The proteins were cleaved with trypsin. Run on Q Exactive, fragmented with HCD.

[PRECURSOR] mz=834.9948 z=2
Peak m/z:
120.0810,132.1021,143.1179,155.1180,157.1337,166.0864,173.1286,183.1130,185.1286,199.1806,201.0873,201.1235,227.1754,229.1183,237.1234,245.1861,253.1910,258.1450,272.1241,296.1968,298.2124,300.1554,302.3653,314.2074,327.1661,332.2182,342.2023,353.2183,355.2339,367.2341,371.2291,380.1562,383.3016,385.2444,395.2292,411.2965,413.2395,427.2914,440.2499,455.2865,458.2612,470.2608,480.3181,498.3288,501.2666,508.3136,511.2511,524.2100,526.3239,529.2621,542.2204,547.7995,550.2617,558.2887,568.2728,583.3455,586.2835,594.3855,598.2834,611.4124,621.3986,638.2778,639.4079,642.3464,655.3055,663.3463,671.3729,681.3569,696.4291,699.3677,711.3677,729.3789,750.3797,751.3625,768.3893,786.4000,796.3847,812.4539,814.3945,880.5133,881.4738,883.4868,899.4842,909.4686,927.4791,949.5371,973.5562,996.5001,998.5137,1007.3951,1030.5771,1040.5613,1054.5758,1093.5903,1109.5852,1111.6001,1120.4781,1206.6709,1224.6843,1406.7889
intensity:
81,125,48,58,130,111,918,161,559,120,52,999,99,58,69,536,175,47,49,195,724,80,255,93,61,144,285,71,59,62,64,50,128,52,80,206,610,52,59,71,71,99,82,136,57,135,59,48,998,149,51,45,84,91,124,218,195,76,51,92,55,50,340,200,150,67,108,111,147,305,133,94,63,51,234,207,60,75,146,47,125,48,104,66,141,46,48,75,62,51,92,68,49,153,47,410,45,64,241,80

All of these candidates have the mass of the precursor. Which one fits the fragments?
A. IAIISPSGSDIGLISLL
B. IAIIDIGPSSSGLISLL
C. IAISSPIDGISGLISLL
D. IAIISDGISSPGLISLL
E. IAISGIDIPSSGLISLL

Answer: B

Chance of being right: 99%
Marked peaks:
132.1021,y1
245.1861,y2
332.2182,y3
973.5562,y10
1030.5771,y11
185.1286,b2
298.2124,b3
411.2965,b4
526.3239,b5
639.4079,b6
696.4291,b7
880.5133,b9
1054.5758,b11
1111.6001,b12
1224.6843,b13
227.1754,y2-H2O
314.2074,y3-H2O
427.2914,y4-H2O
508.3136,b5-H2O
621.3986,b6-H2O
949.5371,b10-H2O
1093.5903,b12-H2O
1206.6709,b13-H2O
1406.7889,b15-H2O
157.1337,a2
383.3016,a4
498.3288,a5
611.4124,a6
258.1450,int. SGL
272.1241,int. PSS
342.2023,int. IID
371.2291,int. SGLI
413.2395,int. AIID
455.2865,int. IIDI
529.2621,int. PSSSGL